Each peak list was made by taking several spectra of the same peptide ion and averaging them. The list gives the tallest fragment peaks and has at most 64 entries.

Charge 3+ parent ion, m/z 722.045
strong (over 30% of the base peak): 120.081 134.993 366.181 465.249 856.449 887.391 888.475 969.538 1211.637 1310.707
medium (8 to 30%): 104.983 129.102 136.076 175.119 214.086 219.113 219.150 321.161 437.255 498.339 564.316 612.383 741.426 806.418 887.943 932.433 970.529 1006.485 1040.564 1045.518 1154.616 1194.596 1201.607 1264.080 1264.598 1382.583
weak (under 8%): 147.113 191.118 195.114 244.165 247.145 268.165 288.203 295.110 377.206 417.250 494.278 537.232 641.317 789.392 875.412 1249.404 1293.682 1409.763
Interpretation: C(+57.02)TKAFFVVGNALDENPLIR (confidence 99%)
Elemental formula: C97H154N26O28S | Calculated mass: 2163.1147 Da | Explained intensity: 56% | Backbone bonds with an ion: 12 of 18 | Protein match: Uncharacterized transcriptional regulator YjhU (yjhU, P39356) | Position in protein: 213-231 | Residues the ladder does not order: C1-F6, P16-L17
Annotated peaks:
120.08  F immonium
175.12  y1+
191.12  internal AF-CO
219.11  internal AF
219.15  internal FV-CO
247.15  internal FV
288.20  y2+
366.18  internal AFF
465.25  internal AFFV
494.28  internal KAFF
498.34  y4+
612.38  y5+
741.43  y6+
856.45  y7+
969.54  y8+
970.53  y8+ M+1
1040.56  y9+
1154.62  y10+
1211.64  y11+
1293.68  y12-NH3+
1310.71  y12+
1409.76  y13+

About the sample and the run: Sample: Escherichia coli. Fragmentation type: HCD.